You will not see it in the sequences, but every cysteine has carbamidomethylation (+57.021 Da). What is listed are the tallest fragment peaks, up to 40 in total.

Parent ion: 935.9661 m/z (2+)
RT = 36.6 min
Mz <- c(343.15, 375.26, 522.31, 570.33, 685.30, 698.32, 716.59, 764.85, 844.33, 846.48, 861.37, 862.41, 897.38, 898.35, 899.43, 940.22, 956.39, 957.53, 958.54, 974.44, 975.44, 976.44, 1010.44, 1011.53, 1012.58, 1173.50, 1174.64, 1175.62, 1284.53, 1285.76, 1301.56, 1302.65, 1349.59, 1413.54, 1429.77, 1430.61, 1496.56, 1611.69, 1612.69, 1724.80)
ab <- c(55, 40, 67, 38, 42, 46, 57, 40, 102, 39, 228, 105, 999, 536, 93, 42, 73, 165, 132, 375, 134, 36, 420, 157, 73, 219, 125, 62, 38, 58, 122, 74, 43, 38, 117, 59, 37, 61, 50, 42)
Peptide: INDVQQYLPDYFDIK
Certainty: very high, 99%
Next best: nothing close
Molecular formula: C87H127N19O27
Calculated mass: 1869.9149 Da
Precursor error: +1.5 ppm
Bonds covered: 11 of 14
Protein's organism: Eubacterium limosum
Residues the ladder does not order: I1-D3, P9-D10
Fragment ions: y7 897.38, y7 iso1 898.35, y8 1010.44, b8 974.44, b7 861.37, y9 1173.50, b8-NH3 957.53, y8 iso1 1011.53, b8 iso1 975.44, y9 iso1 1174.64, y10 1301.56, y11 1429.77, b7 iso1 862.41, b7-NH3 844.33, y10 iso1 1302.65, b8-H2O 956.39, y4 522.31, b13 1611.69, y11 iso1 1430.61, b3 343.15, b13 iso1 1612.69, b6 698.32, b11 1349.59, b14 1724.80, y5 685.30, y3 375.26, y12++ 764.85, y10-NH3 1284.53, b5 570.33, b12 1496.56

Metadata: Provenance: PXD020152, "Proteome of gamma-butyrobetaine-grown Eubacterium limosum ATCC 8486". The sample analysed here came from Eubacterium limosum. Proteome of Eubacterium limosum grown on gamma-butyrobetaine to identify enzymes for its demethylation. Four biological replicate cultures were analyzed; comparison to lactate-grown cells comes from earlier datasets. Recorded for this sample: strain: ATCC 8486; genome: CP019962.1; material: cells; treatment: gamma-butyrobetaine as growth substrate; dose: 50 mM; medium: defined anaerobic low salt medium. Digested with trypsin. Instrument for these spectra: Orbitrap Fusion. Fragments were measured at unit resolution, so match them within 0.5 m/z.